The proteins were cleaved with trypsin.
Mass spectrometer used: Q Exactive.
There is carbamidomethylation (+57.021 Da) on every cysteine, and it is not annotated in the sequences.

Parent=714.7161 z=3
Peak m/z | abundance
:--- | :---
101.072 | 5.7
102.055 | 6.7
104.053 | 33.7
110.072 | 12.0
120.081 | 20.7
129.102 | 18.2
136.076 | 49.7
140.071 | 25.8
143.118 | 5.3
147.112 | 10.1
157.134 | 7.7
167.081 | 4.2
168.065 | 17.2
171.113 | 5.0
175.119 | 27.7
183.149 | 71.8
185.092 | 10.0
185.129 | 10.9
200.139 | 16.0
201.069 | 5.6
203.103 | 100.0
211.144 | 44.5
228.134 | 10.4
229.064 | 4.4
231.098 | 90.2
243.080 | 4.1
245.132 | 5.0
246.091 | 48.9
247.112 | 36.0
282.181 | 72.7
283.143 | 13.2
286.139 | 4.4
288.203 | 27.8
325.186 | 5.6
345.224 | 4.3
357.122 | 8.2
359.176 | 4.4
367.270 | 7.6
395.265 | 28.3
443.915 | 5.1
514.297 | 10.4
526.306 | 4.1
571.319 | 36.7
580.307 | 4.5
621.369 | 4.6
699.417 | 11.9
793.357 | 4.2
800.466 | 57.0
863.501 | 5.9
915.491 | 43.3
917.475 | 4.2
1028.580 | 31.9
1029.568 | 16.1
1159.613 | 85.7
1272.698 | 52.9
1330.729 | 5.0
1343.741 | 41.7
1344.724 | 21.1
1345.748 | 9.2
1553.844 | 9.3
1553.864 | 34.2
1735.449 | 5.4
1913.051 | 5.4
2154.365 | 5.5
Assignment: TEMNLPIAIMLDTKGPEIR
Estimated confidence: 99%
Other contenders: none in contention
PTMs: none | Elemental formula: C93H160N24O29S2 | Error: +1.9 ppm | Matched intensity: 73% | Neutral mass: 2141.126 Da | Order not fixed by the main ion series: T1-E2, M3-L5, P6-I7, P16-E17
Explained peaks: 175.119 y1 +R; 288.203 y2 +I; 514.297 y4 +PE; 571.319 y5 +G; 699.417 y6 +K; 800.466 y7 +T; 915.491 y8 +D; 1028.580 y9 +L; 1159.613 y10 +M; 580.307 y10++; 1272.698 y11 +I; 1343.741 y12 +A; 1553.864 y14 +PI; 231.098 b2 +TE; 203.103 a2; 157.134 IA-CO internal; 183.149 LP-CO internal; 185.129 IA internal; 200.139 NL-CO internal; 211.144 LP internal; 228.134 NL internal; 245.132 IM internal; 246.091 MN internal; 282.181 PIA internal; 325.186 NLP internal; 359.176 MNL internal; 395.265 LPIA internal; 526.306 PIAIM internal; 102.055 immonium E; 104.053 immonium M